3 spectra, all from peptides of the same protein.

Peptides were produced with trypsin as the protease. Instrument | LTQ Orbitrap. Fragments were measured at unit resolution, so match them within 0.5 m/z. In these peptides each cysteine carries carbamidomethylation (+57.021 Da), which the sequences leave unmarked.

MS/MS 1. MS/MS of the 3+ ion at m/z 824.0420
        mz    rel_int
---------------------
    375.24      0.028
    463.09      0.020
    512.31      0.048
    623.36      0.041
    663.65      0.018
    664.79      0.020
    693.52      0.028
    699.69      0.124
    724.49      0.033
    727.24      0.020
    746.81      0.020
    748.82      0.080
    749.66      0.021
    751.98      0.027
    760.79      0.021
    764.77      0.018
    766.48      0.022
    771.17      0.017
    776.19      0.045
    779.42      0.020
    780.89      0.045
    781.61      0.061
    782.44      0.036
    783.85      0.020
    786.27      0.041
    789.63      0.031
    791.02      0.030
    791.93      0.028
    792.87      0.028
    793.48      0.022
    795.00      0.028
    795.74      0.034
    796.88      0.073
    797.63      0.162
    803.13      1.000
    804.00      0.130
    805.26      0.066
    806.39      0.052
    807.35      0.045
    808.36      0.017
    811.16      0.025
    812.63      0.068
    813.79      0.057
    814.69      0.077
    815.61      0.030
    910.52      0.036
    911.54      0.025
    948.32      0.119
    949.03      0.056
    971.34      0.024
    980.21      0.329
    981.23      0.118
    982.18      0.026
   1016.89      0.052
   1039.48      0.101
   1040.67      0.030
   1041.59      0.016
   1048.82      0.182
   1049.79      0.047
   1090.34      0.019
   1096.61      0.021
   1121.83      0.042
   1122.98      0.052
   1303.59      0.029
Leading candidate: NLFHPEM[+15.9949]M[+15.9949]ITGKEDASNNYAR
P(correct): 0.99
Fragment annotation:
mz,ion
724.49,y6+
910.52,y8+
1039.48,y9+
793.48,y14++
980.21,y17++
1048.82,y18++
699.69,y18+++
748.82,y19+++
375.24,b3+
512.31,b4+
1303.59,b11+
780.89,b13++
911.54,y8+ iso1
1040.67,y9+ iso1

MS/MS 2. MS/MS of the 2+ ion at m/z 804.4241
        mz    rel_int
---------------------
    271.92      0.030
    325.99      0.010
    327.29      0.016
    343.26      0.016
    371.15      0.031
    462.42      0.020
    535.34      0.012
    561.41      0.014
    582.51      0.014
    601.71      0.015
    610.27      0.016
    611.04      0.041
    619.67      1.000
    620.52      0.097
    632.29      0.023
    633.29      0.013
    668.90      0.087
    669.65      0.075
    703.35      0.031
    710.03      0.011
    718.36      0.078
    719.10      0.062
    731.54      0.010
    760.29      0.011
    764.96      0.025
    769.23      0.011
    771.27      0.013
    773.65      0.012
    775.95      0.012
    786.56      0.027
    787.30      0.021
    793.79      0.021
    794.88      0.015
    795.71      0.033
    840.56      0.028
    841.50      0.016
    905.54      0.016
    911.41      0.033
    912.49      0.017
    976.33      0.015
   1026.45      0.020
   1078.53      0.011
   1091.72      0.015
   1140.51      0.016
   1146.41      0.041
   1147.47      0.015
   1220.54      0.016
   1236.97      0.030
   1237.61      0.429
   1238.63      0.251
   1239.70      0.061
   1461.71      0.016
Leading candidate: GDVVPNDAHAAVTTLK
P(correct): 0.99
Fragment annotation:
mz,ion
632.29,y6+
703.35,y7+
840.56,y8+
911.41,y9+
1237.61,y12+
619.67,y12++
668.90,y13++
718.36,y14++
271.92,b3+
371.15,b4+
976.33,b10+
1146.41,b12+
841.50,y8+ iso1
912.49,y9+ iso1
1147.47,b12+ iso1
1238.63,y12+ iso1

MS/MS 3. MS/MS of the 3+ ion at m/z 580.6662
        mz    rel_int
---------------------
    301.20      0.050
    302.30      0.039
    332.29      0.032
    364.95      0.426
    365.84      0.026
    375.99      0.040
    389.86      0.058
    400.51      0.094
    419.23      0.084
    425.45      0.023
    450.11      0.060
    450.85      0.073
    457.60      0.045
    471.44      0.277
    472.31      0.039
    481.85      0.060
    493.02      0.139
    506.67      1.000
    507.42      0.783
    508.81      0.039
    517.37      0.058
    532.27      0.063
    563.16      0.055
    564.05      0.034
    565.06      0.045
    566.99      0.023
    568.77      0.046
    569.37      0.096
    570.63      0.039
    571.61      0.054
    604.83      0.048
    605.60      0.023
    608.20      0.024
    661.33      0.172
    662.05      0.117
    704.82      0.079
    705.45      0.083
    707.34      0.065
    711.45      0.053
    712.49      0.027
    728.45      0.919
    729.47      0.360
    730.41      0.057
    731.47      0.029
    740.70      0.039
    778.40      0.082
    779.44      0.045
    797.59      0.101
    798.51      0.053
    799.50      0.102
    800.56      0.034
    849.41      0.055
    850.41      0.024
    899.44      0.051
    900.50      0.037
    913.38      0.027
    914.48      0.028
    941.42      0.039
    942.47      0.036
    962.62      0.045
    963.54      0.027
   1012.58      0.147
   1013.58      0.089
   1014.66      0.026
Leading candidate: IHFPLVAYAPVISANK
P(correct): 0.99
Fragment annotation:
mz,ion
332.29,y3+
419.23,y4+
532.27,y5+
728.45,y7+
364.95,y7++
799.50,y8+
400.51,y8++
962.62,y9+
481.85,y9++
517.37,y10++
566.99,y11++
707.34,b6+
778.40,b7+
471.44,b8++
1012.58,b9+
506.67,b9++
604.83,b11++
661.33,b12++
797.59,b15++
711.45,y7-NH3+
712.49,y7-NH3+ iso1
729.47,y7+ iso1
779.44,b7+ iso1
800.56,y8+ iso1
963.54,y9+ iso1
1013.58,b9+ iso1

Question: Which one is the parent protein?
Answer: Tubulin alpha chain (LEL_02719, A0A168IG76, Akanthomyces lecanii).

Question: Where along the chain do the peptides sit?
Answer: NLFHPEMMITGKEDASNNYAR (85-105), IHFPLVAYAPVISANK (265-280), GDVVPNDAHAAVTTLK (321-336).

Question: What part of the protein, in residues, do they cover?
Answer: The peptides include 53 of the 449 residues of the protein (12%).